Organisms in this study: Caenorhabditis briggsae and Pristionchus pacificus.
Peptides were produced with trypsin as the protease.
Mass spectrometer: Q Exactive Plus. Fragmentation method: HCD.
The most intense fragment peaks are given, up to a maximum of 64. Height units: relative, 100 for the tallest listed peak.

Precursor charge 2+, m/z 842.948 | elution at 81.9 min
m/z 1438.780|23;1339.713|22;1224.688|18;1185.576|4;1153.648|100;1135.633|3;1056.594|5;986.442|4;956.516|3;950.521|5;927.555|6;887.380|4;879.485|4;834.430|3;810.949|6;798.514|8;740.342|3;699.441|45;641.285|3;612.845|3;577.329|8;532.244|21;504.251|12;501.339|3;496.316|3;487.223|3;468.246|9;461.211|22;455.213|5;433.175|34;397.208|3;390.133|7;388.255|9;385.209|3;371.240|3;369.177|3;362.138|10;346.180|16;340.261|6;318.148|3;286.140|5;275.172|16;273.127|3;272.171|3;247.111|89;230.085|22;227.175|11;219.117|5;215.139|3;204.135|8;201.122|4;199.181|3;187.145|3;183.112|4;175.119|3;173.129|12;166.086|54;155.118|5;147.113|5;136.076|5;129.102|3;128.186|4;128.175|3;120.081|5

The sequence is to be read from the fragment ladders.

The precursor ion (m/z 842.948, charge 2+) has a neutral mass of 1683.881 Da.

y ions: C-terminus first, starting mass water plus a proton (19.018):
y1 147.113: +128.095 = K
y2 204.135: +57.022 = G
y3 275.172: +71.037 = A
y4 388.255: +113.083 = L/I
y5 501.339: +113.084 = L/I
y7 699.441: +198.102 = a gap consistent with P + T
y8 798.514: +99.073 = V
y9 927.555: +129.041 = E
y10 1056.594: +129.039 = E
y11 1153.648: +97.054 = P
y12 1224.688: +71.040 = A
y13 1339.713: +115.025 = D
y14 1438.780: +99.067 = V
Subtract the last y ion from the whole peptide (MH+): 246.11 = a gap consistent with M(+15.99) + V

b ions: N-terminus first, starting mass one proton (1.007):
b2 247.111: +246.104 = a gap consistent with M(+15.99) + V
b3 346.180: +99.069 = V
b4 461.211: +115.031 = D
b5 532.244: +71.033 = A
b(n) 887.380: +355.136 = a stretch that the mass alone does not identify
b(n) 986.442: +99.062 = V

Together the steps give <gap 246.104>VDAPEEV<gap 198.102>LLAGK, with each open stretch written as its mass. L = Leu or Ile.

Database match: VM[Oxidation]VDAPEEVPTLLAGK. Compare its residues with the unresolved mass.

246.104 = VM[Oxidation] (calculated 246.104)
198.102 = PT (calculated 198.100)
Peptide mass: 1683.875 Da (calculated).

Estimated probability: 99%
Explained peaks: 129.102 y1-H2O, 147.113 y1, 183.112 b2-CH4SO, 187.145 internal TL-CO, 199.181 internal LL-CO, 204.135 y2, 215.139 internal TL, 219.117 a2, 227.175 internal LL, 247.111 b2, 275.172 y3, 286.140 internal VDA, 346.180 b3, 362.138 internal M[Oxidation]VD, 388.255 y4, 397.208 b4-CH4SO, 433.175 internal M[Oxidation]VDA, 455.213 internal PEEV, 461.211 b4, 468.246 b5-CH4SO, 496.316 internal PTLLA, 501.339 y5, 504.251 a5, 532.244 b5, 577.329 y11^2, 612.845 y12^2, 699.441 y7, 798.514 y8, 810.949 prec-CH4SO^2, 834.430 prec-NH3^2, 887.380 b8, 927.555 y9, 986.442 b9, 1056.594 y10, 1135.633 y11-H2O, 1153.648 y11, 1224.688 y12, 1339.713 y13, 1438.780 y14